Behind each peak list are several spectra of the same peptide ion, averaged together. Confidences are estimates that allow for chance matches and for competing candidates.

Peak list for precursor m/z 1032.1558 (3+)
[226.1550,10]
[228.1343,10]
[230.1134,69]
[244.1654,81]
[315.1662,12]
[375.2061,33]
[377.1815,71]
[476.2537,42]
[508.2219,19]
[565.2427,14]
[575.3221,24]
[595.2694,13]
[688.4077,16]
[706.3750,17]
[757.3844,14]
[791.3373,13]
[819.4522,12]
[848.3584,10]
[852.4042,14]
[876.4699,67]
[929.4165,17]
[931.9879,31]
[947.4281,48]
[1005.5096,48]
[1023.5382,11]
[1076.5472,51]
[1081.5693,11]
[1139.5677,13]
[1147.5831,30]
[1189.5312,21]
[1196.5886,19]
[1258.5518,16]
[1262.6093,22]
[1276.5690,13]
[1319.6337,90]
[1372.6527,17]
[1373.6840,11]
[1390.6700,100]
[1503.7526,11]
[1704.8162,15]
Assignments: y2 at 244.1654 | y3 at 375.2061 | y4 at 476.2537 | y5 at 575.3221 | y6 at 688.4077 | y7 at 819.4522 | y8 at 876.4699 | y9 at 1005.5096 | y10 at 1076.5472 | y11 at 1147.5831 | y12 at 1262.6093 | y13 at 1319.6337 | y14 at 1390.6700 | y15 at 1503.7526 | b2 at 230.1134 | b3 at 377.1815 | b4 at 508.2219 | b5 at 565.2427 | b7 at 791.3373 | b8 at 848.3584 | b9 at 947.4281 | b12 at 1189.5312 | b13 at 1276.5690 | y2-H2O at 226.1550 | b9-H2O at 929.4165 | b13-H2O at 1258.5518
Best match: TQFMGPEGVGNASLSN[+0.9840]IAGDAAEGMLVTMPK - confident
Modified residues: deamidation on N16
Chemical formula: C131H212N34O46S3
Share of listed intensity explained: 82%
Bonds covered: 23 of 30

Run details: The specimen is from Escherichia coli. Tandem mass spectra were obtained by HCD.